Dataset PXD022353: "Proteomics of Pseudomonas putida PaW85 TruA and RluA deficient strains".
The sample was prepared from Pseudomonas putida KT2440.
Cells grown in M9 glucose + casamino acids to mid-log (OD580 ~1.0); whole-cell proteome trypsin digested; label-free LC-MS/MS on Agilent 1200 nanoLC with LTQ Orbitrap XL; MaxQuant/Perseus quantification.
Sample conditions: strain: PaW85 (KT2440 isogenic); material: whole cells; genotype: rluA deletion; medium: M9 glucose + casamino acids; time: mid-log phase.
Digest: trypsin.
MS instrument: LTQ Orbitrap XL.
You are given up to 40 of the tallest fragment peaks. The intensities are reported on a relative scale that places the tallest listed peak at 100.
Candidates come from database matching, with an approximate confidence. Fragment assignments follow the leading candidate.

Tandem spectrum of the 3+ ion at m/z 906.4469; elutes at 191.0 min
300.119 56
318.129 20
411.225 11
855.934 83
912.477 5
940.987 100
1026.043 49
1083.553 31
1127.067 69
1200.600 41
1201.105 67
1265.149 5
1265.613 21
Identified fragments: 300.119 -> b(3)-H2O; 318.129 -> b(3); 411.225 -> y(3); 855.934 -> y(14) 2+; 912.477 -> y(15) 2+; 940.987 -> y(16) 2+; 1026.043 -> y(18) 2+; 1083.553 -> y(19) 2+; 1127.067 -> y(20) 2+; 1200.600 -> y(21) 2+; 1201.105 -> y(21) 2+ 13C
Rank 1: STEFSDGLGLPRPQITYELSDYTK
ID confidence: 90%
Calculated mass: 2716.3232 Da
Cleavages seen: 8 of 23
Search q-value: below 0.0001
From protein: Dehydrogenase subunit (PP_1661, Q88MB3)
Residues: 487-510
Protein's organism: Pseudomonas putida
Observed mass: 2716.319 Da